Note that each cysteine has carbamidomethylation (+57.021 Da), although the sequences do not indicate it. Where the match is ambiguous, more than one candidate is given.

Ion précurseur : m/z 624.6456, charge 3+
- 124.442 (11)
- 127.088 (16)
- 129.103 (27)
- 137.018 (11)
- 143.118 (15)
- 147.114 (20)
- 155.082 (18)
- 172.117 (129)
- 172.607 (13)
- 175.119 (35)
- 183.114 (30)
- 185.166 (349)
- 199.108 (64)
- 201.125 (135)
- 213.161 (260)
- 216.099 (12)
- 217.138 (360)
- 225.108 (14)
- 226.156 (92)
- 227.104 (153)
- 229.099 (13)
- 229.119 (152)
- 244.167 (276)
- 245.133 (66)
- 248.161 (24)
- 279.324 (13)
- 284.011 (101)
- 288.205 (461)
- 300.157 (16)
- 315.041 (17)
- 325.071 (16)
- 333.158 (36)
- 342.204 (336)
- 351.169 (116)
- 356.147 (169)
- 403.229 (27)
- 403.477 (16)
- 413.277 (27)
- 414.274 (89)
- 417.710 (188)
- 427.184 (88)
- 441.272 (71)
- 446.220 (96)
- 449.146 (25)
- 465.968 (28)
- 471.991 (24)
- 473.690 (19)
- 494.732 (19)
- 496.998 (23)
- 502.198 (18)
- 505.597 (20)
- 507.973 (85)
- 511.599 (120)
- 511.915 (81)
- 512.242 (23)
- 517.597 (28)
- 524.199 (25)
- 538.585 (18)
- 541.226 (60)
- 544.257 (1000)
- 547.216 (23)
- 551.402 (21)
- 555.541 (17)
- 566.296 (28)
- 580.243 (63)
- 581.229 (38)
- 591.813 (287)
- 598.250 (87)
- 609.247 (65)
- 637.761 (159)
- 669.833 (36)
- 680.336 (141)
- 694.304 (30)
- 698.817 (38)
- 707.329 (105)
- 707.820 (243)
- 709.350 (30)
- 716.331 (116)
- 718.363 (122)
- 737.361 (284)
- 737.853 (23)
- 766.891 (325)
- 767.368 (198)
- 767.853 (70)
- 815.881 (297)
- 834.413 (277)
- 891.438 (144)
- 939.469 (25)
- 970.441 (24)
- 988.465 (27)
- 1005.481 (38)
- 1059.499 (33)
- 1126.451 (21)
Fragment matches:
ion	m/z
y1	175.119
y2	288.205
y3	403.229
y4	566.296
y6	680.336
y7	737.361
y8	834.413
y8^2+	417.710
y9	891.438
y9^2+	446.220
y10	1005.481
y14^2+	716.331
b2	213.161
b3	342.204
b4	441.272
y10-NH3^2+	494.732
y11-NH3	1059.499
y14-H2O^2+	707.329
y14-NH3^2+	707.820
a2	185.166
a4	413.277
internal PEE	356.147
internal PEEA	427.184
internal PEEAN	541.226
internal PGGGYD	547.216
internal PEEANG	598.250
Best candidate: LVEVPEEANGPGGGYDLR
Confidence in the match: confident, 99%
Mods: none
Formula: C81H126N22O29
Error: +4.7 ppm
Intensity explained: 40%
Bonds covered: 12 of 17
Protein match: SH3 and cysteine-rich domain-containing protein (STAC, Q99469)
Residues: 233-250
Taxon: Homo sapiens
Measured neutral mass: 1870.915 Da
Residues the ladder does not order: L1-V2, P5-A8

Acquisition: Source species: Homo sapiens. Peptide fragmentation: HCD.